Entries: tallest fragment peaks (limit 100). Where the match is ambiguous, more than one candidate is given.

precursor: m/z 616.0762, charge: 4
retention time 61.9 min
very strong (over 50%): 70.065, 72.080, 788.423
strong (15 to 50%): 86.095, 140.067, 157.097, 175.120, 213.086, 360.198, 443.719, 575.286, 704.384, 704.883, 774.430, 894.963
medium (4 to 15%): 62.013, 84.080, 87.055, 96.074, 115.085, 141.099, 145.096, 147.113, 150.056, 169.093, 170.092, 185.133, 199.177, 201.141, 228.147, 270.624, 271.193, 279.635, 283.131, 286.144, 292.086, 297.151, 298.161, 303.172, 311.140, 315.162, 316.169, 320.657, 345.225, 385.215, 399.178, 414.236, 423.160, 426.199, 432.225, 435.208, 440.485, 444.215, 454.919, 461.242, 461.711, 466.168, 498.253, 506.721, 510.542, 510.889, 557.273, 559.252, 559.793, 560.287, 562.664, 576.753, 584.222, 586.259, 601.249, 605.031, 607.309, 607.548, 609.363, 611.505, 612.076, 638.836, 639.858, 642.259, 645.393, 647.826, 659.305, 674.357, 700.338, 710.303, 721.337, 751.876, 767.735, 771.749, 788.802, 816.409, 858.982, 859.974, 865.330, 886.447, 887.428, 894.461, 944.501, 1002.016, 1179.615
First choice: ELRPLIGEDRDIPAPDVNTGQR
Confidence in the match: probable
Alternatives: n/a
Elemental formula: C104H173N33O36
Theoretical neutral mass: 2460.2721 Da
Explained intensity: 49%
Protein: Glutamate dehydrogenase (gdhA1, I3R4R5)
Marked peaks: 70.065 -> immonium P, 72.080 -> immonium V, 86.095 -> immonium L/I, 87.055 -> immonium N, 175.120 -> y(1), 213.086 -> PD internal, 279.635 -> y(5)-NH3++, 286.144 -> y(2)-NH3, 297.151 -> VNT-H2O internal, 303.172 -> y(2), 315.162 -> VNT internal, 360.198 -> y(3), 385.215 -> RDI internal, 432.225 -> b(11)+++, 435.208 -> y(8)-NH3++, 443.719 -> y(8)++, 444.215 -> y(4)-NH3, 461.242 -> y(4), 557.273 -> y(5)-H2O, 575.286 -> y(5), 609.363 -> b(5), 638.836 -> b(11)-H2O++, 647.826 -> b(11)++, 674.357 -> y(6), 704.384 -> b(12)++, 704.883 -> b(12)++ isotope, 788.423 -> b(14)++, 886.447 -> y(8), 894.461 -> b(16)++

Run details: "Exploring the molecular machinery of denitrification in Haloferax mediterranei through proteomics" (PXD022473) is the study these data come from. The sample was sourced from Haloferax mediterranei ATCC 33500. Membrane pellet solubilised with Triton X-100, enriched by DEAE-Sepharose then Q-Sepharose; TCA precipitation, reduction, alkylation, trypsin in-solution digestion, C18 desalting; Agilent 1290 LC with AdvanceBio peptide mapping column, 6550 QTOF, positive ESI, Auto MS/MS top 20. Cleavage enzyme: trypsin. How were the ions fragmented? By CID.